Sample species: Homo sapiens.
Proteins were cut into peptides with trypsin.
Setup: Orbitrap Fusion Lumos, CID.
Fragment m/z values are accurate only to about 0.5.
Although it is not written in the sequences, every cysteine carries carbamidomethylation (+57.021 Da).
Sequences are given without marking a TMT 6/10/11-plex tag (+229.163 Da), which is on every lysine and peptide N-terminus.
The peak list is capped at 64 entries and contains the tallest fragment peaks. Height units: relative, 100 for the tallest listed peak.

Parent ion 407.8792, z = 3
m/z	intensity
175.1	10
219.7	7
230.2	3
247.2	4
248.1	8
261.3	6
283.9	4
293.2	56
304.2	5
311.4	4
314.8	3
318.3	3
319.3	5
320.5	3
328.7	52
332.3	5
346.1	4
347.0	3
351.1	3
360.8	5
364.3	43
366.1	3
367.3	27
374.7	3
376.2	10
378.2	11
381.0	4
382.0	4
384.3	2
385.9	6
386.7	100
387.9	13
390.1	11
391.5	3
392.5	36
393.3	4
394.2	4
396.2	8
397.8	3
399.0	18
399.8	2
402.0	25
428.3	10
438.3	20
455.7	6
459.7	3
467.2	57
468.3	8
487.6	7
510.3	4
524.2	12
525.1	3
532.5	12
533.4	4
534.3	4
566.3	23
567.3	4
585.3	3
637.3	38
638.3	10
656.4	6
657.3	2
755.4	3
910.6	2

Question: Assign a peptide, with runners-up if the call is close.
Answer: HAM[Oxidation]AVYER
Confidence: high

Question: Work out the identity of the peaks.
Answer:
mz,ion
175.1,y1
304.2,y2
467.2,y3
566.3,y4
637.3,y5
319.3,y5²⁺
392.5,y6²⁺
428.3,y7²⁺
367.3,b1
438.3,b2
219.7,b2²⁺
585.3,b3
293.2,b3²⁺
656.4,b4
328.7,b4²⁺
755.4,b5
378.2,b5²⁺
459.7,b6²⁺
524.2,b7²⁺
402.0,parent-H2O³⁺
468.3,y3+i
638.3,y5+i
657.3,b4+i

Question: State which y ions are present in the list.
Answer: y1, y2, y3, y4, y5, y6 and y7.

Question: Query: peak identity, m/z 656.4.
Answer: m/z 656.4 is labelled b4, which refers to the first 4 residues (HAMA), charge 1+.

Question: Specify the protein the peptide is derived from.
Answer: Pre-mRNA-splicing factor SYF1 (XAB2, Q9HCS7), residues 611 to 618.

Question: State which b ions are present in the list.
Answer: b1, b2, b3, b4, b5, b6 and b7.